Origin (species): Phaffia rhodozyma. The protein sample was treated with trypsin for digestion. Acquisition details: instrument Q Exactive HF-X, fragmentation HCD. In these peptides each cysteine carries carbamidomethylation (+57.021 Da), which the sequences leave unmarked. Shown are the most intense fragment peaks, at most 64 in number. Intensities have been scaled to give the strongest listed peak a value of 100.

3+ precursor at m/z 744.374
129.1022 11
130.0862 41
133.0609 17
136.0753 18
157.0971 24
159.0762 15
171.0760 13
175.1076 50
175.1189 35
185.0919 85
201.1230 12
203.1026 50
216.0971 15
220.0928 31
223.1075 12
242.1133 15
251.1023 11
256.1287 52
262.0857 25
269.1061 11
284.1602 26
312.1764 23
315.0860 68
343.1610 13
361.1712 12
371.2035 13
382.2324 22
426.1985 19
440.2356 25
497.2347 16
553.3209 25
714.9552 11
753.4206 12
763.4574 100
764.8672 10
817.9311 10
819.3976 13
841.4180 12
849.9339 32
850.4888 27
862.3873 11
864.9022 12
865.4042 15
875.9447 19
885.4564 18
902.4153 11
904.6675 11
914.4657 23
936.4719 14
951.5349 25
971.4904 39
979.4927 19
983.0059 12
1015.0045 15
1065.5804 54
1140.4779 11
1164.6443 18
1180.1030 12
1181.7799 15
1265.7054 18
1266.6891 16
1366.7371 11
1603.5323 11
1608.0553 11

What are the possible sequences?
TTASTAGM(ox)QTTVNTSPLLQHR - 99%

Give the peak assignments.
{"763.4574": "y(6)", "185.0919": "b(2)-H2O", "1065.5804": "y(9)", "256.1287": "b(3)-H2O", "203.1026": "b(2)", "175.1076": "a(2)", "175.1189": "y(1)", "849.9339": "y(15)++", "850.4888": "y(7)", "553.3209": "y(4)", "951.5349": "y(8)", "440.2356": "y(3)", "312.1764": "y(2)", "382.2324": "y(6)++", "979.4927": "y(18)++", "1164.6443": "y(10)", "885.4564": "y(16)++", "1265.7054": "y(11)", "1015.0045": "y(19)++", "159.0762": "int AS", "216.0971": "int NT", "343.1610": "b(4)-H2O", "361.1712": "b(4)", "841.4180": "y(15)-NH3++", "201.1230": "int TV", "983.0059": "y(19)-CH4SO++", "902.4153": "b(10)-CH4SO", "1366.7371": "y(12)", "817.9311": "y(15)-CH4SO++"}

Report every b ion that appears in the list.
b2 and b4.

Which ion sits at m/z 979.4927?
Identity of m/z 979.4927: y(18)++ - the last 18 residues (STAGMQTTVNTSPLLQHR), charge 2+.

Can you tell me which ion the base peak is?
m/z 763.4574 corresponds to y(6), i.e. the last 6 residues (PLLQHR), charge 1+.